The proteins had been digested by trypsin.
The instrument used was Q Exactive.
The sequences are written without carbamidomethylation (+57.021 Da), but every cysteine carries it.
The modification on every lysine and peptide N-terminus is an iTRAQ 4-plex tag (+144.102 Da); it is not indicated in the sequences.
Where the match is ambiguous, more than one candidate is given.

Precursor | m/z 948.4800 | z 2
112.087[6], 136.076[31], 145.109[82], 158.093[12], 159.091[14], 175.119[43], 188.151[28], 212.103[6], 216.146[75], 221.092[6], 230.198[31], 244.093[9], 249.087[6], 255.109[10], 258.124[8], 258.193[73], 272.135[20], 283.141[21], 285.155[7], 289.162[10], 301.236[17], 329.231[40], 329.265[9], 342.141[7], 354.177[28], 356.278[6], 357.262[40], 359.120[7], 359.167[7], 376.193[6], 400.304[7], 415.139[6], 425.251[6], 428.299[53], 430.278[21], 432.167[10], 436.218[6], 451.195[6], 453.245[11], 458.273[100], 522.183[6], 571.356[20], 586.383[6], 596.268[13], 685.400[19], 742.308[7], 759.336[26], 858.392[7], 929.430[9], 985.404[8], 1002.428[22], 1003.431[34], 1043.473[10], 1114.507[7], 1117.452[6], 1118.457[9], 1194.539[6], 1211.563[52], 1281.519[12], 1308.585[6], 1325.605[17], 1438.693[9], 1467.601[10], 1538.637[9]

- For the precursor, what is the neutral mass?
  The calculation (m/z − 1.00728) × 2 returns 1894.945 Da.

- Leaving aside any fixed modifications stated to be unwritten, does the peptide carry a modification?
  Negative.

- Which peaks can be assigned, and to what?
  y1 +R = 175.119 | y2 +N = 289.162 | y6 = 858.392 | y7 +A = 929.430 | y8 +N = 1043.473 | y9 +A = 1114.507 | y10 +P = 1211.563 | y11 +N = 1325.605 | y12 +L = 1438.693 | b1 +A = 216.146 | b2 +I = 329.231 | b3 +E = 458.273 | b4 +L = 571.356 | b5 +N = 685.400 | y1-NH3 = 158.093 | y2-NH3 = 272.135 | y3-NH3 = 432.167 | y10-NH3 = 1194.539 | y11-NH3 = 1308.585 | a1 = 188.151 | a2 = 301.236 | a3 = 430.278 | internal NP = 212.103 | internal NPA = 283.141 | internal NAV = 285.155 | internal PANA = 354.177 | internal PANAV = 453.245 | imm R-NH3 = 112.087 | imm Y = 136.076 | intact tag = 145.109

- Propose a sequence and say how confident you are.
  AIELNPANAVYFCNR, probability 0.99

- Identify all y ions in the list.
  y1, y2, y6, y7, y8, y9, y10, y11 and y12.

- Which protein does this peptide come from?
  Small glutamine-rich tetratricopeptide repeat-containing protein alpha (Sgta, Q8BJU0), residues 118 to 132.